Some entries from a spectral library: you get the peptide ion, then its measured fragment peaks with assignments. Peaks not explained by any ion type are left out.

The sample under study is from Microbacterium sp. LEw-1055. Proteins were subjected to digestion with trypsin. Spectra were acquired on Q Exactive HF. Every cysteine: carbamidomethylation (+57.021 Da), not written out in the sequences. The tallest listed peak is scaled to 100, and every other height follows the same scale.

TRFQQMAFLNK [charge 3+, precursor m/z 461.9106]
    (101.071, 5) immonium Q
    (104.053, 6) immonium M
    (120.081, 100) immonium F
    (129.102, 25) y1-H2O
    (130.086, 6) y1-NH3
    (147.112, 11) y1
    (241.129, 14) b2-NH3
    (244.129, 4) y2-NH3
    (258.155, 4) b2
    (261.156, 17) y2
    (374.237, 13) y3
    (533.286, 6) b4
    (661.338, 5) b5
Confidence: 0.99

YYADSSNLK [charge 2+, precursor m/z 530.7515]
    (84.081, 7) immonium K-NH3
    (86.097, 7) immonium L/I
    (87.056, 2) immonium N
    (129.102, 10) y1-H2O
    (130.087, 3) y1-NH3
    (136.076, 100) immonium Y
    (147.112, 6) y1
    (260.196, 2) y2
    (289.114, 2) internal-SSN
    (299.138, 23) a2
    (327.133, 3) b2
    (548.307, 2) y5
    (734.364, 7) y7
    (897.424, 2) y8
Confidence: 0.99

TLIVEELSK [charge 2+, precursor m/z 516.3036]
    (72.081, 6) immonium V
    (74.061, 6) a1
    (84.045, 3) immonium E-H2O
    (84.081, 4) immonium K-NH3
    (86.097, 42) immonium L/I
    (129.102, 3) y1-H2O
    (130.086, 2) y1-NH3
    (147.113, 4) y1
    (185.165, 4) internal-IV-CO
    (187.144, 100) a2
    (213.160, 7) internal-IV
    (215.140, 31) b2
    (229.120, 6) internal-VE
    (234.146, 12) y2
    (259.093, 3) internal-EE
    (342.202, 3) internal-IVE
    (347.229, 8) y3
    (358.160, 8) internal-VEE
    (471.245, 8) internal-IVEE
    (476.270, 3) y4
    (605.311, 10) y5
    (704.384, 8) y6
    (817.464, 8) y7
Confidence: 0.99